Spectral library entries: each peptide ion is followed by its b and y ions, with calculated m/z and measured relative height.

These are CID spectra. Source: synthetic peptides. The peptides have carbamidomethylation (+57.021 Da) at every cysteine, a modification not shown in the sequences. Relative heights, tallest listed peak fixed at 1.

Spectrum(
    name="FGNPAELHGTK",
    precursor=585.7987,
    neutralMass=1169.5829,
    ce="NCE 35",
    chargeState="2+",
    peakList=[
    (852.4574, 1.00, "y8+"),
    (483.7538, 0.43, "y9++"),
    (426.7323, 0.30, "y8++"),
    (319.1401, 0.19, "b3+"),
    (512.7460, 0.18, "b10++"),
    (555.3250, 0.16, "y5+"),
    (684.3675, 0.14, "y6+"),
    (442.2408, 0.12, "y4+"),
    (755.4046, 0.12, "y7+"),
    (866.4155, 0.12, "b8+"),
    (305.1819, 0.10, "y3+"),
    (1024.4846, 0.10, "b10+"),
    (205.0972, 0.05, "b2+"),
    (616.2725, 0.04, "b6+"),
    (729.3566, 0.03, "b7+"),
    (966.5003, 0.03, "y9+"),
    (378.2060, 0.02, "y7++"),
    (416.1928, 0.02, "b4+"),
    (487.2299, 0.02, "b5+"),
    (923.4370, 0.02, "b9+"),
    (1023.5218, 0.02, "y10+"),
    (248.1605, 0.01, "y2+")
]
)

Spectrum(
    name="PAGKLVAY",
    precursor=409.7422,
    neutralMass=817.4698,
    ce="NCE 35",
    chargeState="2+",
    peakList=[
    (650.3872, 1.00, "y6+"),
    (637.4032, 0.72, "b7+"),
    (721.4243, 0.61, "y7+"),
    (182.0812, 0.60, "y1+"),
    (566.3661, 0.55, "b6+"),
    (253.1183, 0.44, "y2+"),
    (319.2052, 0.43, "b7++"),
    (169.0972, 0.23, "b2+"),
    (354.2136, 0.18, "b4+"),
    (467.2976, 0.11, "b5+"),
    (283.6867, 0.07, "b6++"),
    (297.1865, 0.07, "y5++"),
    (352.1867, 0.03, "y3+"),
    (226.1186, 0.02, "b3+"),
    (465.2708, 0.02, "y4+"),
    (593.3657, 0.02, "y5+")
]
)

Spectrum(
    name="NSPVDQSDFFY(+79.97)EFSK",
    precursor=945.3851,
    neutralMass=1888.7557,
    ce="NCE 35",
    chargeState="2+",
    peakList=[
    (844.8477, 1.00, "y13++"),
    (1249.4813, 0.18, "y9+"),
    (1492.5668, 0.14, "y11+"),
    (900.3539, 0.12, "y6+"),
    (1162.4492, 0.12, "y8+"),
    (1047.4224, 0.11, "y7+"),
    (753.2855, 0.10, "y5+"),
    (888.3636, 0.08, "y14++"),
    (843.3479, 0.07, "b8+"),
    (990.4163, 0.06, "b9+"),
    (746.7870, 0.05, "y11++"),
    (1137.4847, 0.04, "b10+"),
    (381.2133, 0.03, "y3+"),
    (398.2034, 0.03, "b4+"),
    (513.2303, 0.03, "b5+"),
    (728.3210, 0.03, "b7+"),
    (510.2558, 0.02, "y4+"),
    (1380.5144, 0.02, "b11+"),
    (1509.5570, 0.02, "b12+"),
    (1656.6254, 0.02, "b13+"),
    (1377.5399, 0.01, "y10+"),
    (1591.6353, 0.01, "y12+")
]
)

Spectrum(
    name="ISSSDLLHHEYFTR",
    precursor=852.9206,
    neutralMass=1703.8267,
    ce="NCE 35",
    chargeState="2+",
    peakList=[
    (989.4588, 1.00, "y7+"),
    (990.5003, 0.51, "b9+"),
    (586.2984, 0.49, "y4+"),
    (715.3409, 0.40, "y5+"),
    (1102.5428, 0.35, "y8+"),
    (752.8626, 0.28, "y12++"),
    (796.3786, 0.25, "y13++"),
    (1119.5430, 0.21, "b10+"),
    (608.3171, 0.18, "y9++"),
    (603.2985, 0.12, "b6+"),
    (1215.6270, 0.12, "y9+"),
    (716.3825, 0.11, "b7+"),
    (1530.7223, 0.09, "b13+"),
    (423.2350, 0.07, "y3+"),
    (490.2144, 0.07, "b5+"),
    (495.2330, 0.07, "y7++"),
    (1282.6062, 0.07, "b11+"),
    (709.3466, 0.06, "y11++"),
    (1330.6538, 0.06, "y10+"),
    (665.8306, 0.05, "y10++"),
    (1429.6747, 0.05, "b12+"),
    (495.7538, 0.04, "b9++"),
    (551.7751, 0.04, "y8++"),
    (765.8648, 0.03, "b13++"),
    (1417.6859, 0.03, "y11+"),
    (276.1666, 0.02, "y2+"),
    (641.8068, 0.02, "b11++"),
    (1504.7179, 0.02, "y12+"),
    (375.1874, 0.01, "b4+"),
    (560.2751, 0.01, "b10++")
]
)

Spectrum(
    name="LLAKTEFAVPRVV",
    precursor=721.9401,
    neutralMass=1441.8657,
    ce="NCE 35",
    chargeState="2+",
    peakList=[
    (470.3085, 1.00, "y4+"),
    (1017.5728, 0.85, "y9+"),
    (973.5717, 0.61, "b9+"),
    (663.4006, 0.44, "b12++"),
    (608.8561, 0.42, "y11++"),
    (787.4825, 0.38, "y7+"),
    (916.5251, 0.36, "y8+"),
    (640.4141, 0.33, "y6+"),
    (569.3770, 0.30, "y5+"),
    (573.3375, 0.26, "y10++"),
    (613.8664, 0.20, "b11++"),
    (656.3978, 0.17, "b6+"),
    (874.5033, 0.16, "b8+"),
    (527.3552, 0.12, "b5+"),
    (803.4662, 0.12, "b7+"),
    (665.3981, 0.09, "y12++"),
    (1216.7048, 0.09, "y11+"),
    (426.3075, 0.07, "b4+"),
    (1145.6677, 0.05, "y10+"),
    (227.1754, 0.03, "b2+"),
    (298.2125, 0.03, "b3+"),
    (373.2558, 0.03, "y3+"),
    (509.2900, 0.03, "y9++"),
    (1070.6245, 0.02, "b10+"),
    (458.7662, 0.01, "y8++"),
    (535.8159, 0.01, "b10++")
]
)

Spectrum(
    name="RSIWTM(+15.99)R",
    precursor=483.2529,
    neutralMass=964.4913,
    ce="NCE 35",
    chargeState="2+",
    peakList=[
    (791.3868, 1.00, "b6+"),
    (809.3975, 1.00, "y6+"),
    (175.1190, 0.71, "y1+"),
    (644.3515, 0.43, "b5+"),
    (543.3038, 0.38, "b4+"),
    (357.2245, 0.29, "b3+"),
    (722.3654, 0.19, "y5+"),
    (244.1404, 0.14, "b2+"),
    (272.1555, 0.14, "b4++"),
    (305.1443, 0.14, "y4++"),
    (609.2814, 0.14, "y4+"),
    (423.2020, 0.10, "y3+")
]
)

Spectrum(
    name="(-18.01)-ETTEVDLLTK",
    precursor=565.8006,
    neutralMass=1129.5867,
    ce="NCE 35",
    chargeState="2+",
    peakList=[
    (589.3555, 1.00, "y5+"),
    (542.2457, 0.72, "b5+"),
    (688.4240, 0.44, "y6+"),
    (883.4407, 0.26, "b8+"),
    (443.1772, 0.23, "b4+"),
    (248.1605, 0.15, "y2+"),
    (361.2445, 0.13, "y3+"),
    (770.3567, 0.13, "b7+"),
    (984.4884, 0.12, "b9+"),
    (474.3286, 0.10, "y4+"),
    (657.2726, 0.08, "b6+"),
    (459.7608, 0.07, "y8++"),
    (817.4666, 0.05, "y7+"),
    (213.0870, 0.02, "b2+"),
    (314.1347, 0.02, "b3+"),
    (409.2369, 0.02, "y7++"),
    (510.2846, 0.01, "y9++")
]
)

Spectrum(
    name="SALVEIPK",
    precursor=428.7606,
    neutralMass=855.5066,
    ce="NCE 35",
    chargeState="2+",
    peakList=[
    (698.4447, 1.00, "y6+"),
    (585.3607, 0.67, "y5+"),
    (349.7260, 0.53, "y6++"),
    (159.0764, 0.30, "b2+"),
    (486.2922, 0.29, "y4+"),
    (272.1605, 0.25, "b3+"),
    (371.2289, 0.18, "b4+"),
    (244.1656, 0.14, "y2+"),
    (613.3555, 0.11, "b6+"),
    (357.2496, 0.09, "y3+"),
    (710.4083, 0.09, "b7+"),
    (147.1128, 0.07, "y1+"),
    (385.2445, 0.07, "y7++"),
    (500.2715, 0.06, "b5+"),
    (243.6497, 0.02, "y4++"),
    (769.4818, 0.01, "y7+")
]
)

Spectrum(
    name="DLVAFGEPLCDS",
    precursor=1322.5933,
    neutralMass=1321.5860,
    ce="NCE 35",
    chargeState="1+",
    peakList=[
    (591.2443, 1.00, "y5+"),
    (995.4139, 0.52, "y9+"),
    (1217.5507, 0.48, "b11+"),
    (924.3768, 0.40, "y8+"),
    (1102.5238, 0.35, "b10+"),
    (777.3083, 0.19, "y7+"),
    (732.3563, 0.16, "b7+"),
    (942.4931, 0.16, "b9+"),
    (1094.4823, 0.12, "y10+"),
    (720.2869, 0.04, "y6+"),
    (546.2922, 0.02, "b5+"),
    (829.4091, 0.02, "b8+"),
    (1207.5664, 0.02, "y11+"),
    (381.1075, 0.01, "y3+")
]
)

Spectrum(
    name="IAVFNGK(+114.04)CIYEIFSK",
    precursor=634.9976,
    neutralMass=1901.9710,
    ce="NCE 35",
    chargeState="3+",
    peakList=[
    (859.9322, 1.00, "y13++"),
    (895.4507, 0.54, "y14++"),
    (810.3979, 0.42, "y12++"),
    (786.4033, 0.37, "y6+"),
    (623.3399, 0.17, "y5+"),
    (736.8638, 0.16, "y11++"),
    (545.3082, 0.14, "b5+"),
    (494.2973, 0.09, "y4+"),
    (530.2626, 0.09, "y8++"),
    (679.8423, 0.09, "y10++"),
    (284.1969, 0.08, "b3+"),
    (381.2133, 0.07, "y3+"),
    (559.2948, 0.07, "b9++"),
    (899.4873, 0.07, "y7+"),
    (431.2653, 0.05, "b4+"),
    (1059.5179, 0.05, "y8+"),
    (185.1284, 0.04, "b2+"),
    (651.3315, 0.04, "y9++"),
    (761.8898, 0.04, "b12++"),
    (835.4240, 0.04, "b13++"),
    (844.4676, 0.04, "b7+"),
    (502.7527, 0.03, "b8++"),
    (234.1448, 0.02, "y2+"),
    (393.7053, 0.02, "y6++"),
    (450.2473, 0.02, "y7++"),
    (602.3297, 0.02, "b6+"),
    (705.3477, 0.02, "b11++"),
    (1004.4982, 0.02, "b8+"),
    (878.9400, 0.01, "b14++"),
    (1117.5823, 0.01, "b9+")
]
)

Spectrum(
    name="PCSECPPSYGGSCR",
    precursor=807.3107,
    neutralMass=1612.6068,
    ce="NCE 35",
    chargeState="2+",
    peakList=[
    (980.4254, 1.00, "y9+"),
    (1140.4561, 0.25, "y10+"),
    (634.1960, 0.20, "b5+"),
    (1356.5308, 0.17, "y12+"),
    (536.2245, 0.14, "y5+"),
    (883.3727, 0.12, "y8+"),
    (1192.4398, 0.08, "b11+"),
    (474.1653, 0.07, "b4+"),
    (699.2879, 0.07, "y6+"),
    (731.2487, 0.07, "b6+"),
    (786.3199, 0.07, "y7+"),
    (1078.3969, 0.07, "b9+"),
    (258.0907, 0.05, "b2+"),
    (479.2031, 0.05, "y4+"),
    (490.7164, 0.05, "y9++"),
    (758.7843, 0.05, "y13++"),
    (1269.4987, 0.05, "y11+"),
    (345.1227, 0.03, "b3+"),
    (635.2530, 0.03, "y11++"),
    (915.3335, 0.03, "b8+"),
    (422.1816, 0.02, "y3+"),
    (570.7317, 0.01, "y10++"),
    (1135.4183, 0.01, "b10+"),
    (1439.5024, 0.01, "b13+")
]
)

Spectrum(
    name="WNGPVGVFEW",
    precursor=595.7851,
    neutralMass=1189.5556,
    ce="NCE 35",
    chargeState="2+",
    peakList=[
    (481.2082, 1.00, "y3+"),
    (710.3621, 0.70, "b7+"),
    (554.2722, 0.33, "b5+"),
    (637.2980, 0.24, "y5+"),
    (580.2766, 0.21, "y4+"),
    (986.4730, 0.16, "b9+"),
    (334.1397, 0.14, "y2+"),
    (205.0972, 0.11, "y1+"),
    (857.4304, 0.10, "b8+"),
    (455.2037, 0.07, "b4+"),
    (611.2936, 0.05, "b6+"),
    (358.1510, 0.03, "b3+"),
    (833.4192, 0.03, "y7+"),
    (301.1295, 0.02, "b2+")
]
)

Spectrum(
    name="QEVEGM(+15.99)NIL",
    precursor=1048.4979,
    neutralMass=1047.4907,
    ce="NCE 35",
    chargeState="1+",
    peakList=[
    (917.4033, 1.00, "b8+"),
    (543.2409, 0.35, "b5+"),
    (692.3284, 0.35, "y6+"),
    (791.3968, 0.27, "y7+"),
    (804.3193, 0.15, "b7+"),
    (563.2858, 0.12, "y5+"),
    (690.2763, 0.12, "b6+"),
    (486.2195, 0.08, "b4+")
]
)

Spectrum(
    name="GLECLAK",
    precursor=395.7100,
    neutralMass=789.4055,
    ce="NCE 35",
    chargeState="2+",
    peakList=[
    (620.3073, 1.00, "y5+"),
    (171.1128, 0.28, "b2+"),
    (491.2646, 0.15, "y4+"),
    (644.3073, 0.10, "b6+"),
    (218.1499, 0.08, "y2+"),
    (310.6573, 0.06, "y5++"),
    (573.2701, 0.06, "b5+"),
    (147.1128, 0.05, "y1+"),
    (300.1554, 0.03, "b3+"),
    (367.1993, 0.03, "y6++"),
    (331.2340, 0.01, "y3+")
]
)